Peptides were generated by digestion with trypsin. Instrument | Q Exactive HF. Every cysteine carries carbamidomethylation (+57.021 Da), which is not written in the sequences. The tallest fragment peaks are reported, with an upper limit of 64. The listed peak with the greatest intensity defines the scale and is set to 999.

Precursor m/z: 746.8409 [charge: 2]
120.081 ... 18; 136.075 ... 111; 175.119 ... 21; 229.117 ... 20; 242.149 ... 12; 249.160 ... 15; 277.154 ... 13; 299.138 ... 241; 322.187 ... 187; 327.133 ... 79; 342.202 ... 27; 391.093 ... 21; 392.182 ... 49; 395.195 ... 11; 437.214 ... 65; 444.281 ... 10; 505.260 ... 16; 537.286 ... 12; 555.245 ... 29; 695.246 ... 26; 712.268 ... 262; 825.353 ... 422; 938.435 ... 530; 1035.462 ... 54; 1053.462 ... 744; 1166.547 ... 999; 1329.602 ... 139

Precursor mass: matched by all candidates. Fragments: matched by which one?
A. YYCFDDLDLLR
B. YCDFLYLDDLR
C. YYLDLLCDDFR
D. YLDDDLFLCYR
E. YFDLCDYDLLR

C, i.e. YYLDLLCDDFR. Counting the matched b and y ions gives 4 for A, 2 for B, 11 for C, 4 for D and 2 for E.

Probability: 0.99
Fragment annotation:
  120.081 immonium F
  136.075 immonium Y
  175.119 y(1)
  229.117 int(LD)
  249.160 int(YL-CO)
  277.154 int(YL)
  299.138 a(2)
  322.187 y(2)
  327.133 b(2)
  342.202 int(LDL)
  391.093 int(CDD)
  392.182 int(YLD)
  437.214 y(3)
  505.260 int(YLDL)
  555.245 b(4)
  695.246 y(5)-NH3
  712.268 y(5)
  825.353 y(6)
  938.435 y(7)
  1035.462 y(8)-H2O
  1053.462 y(8)
  1166.547 y(9)
  1329.602 y(10)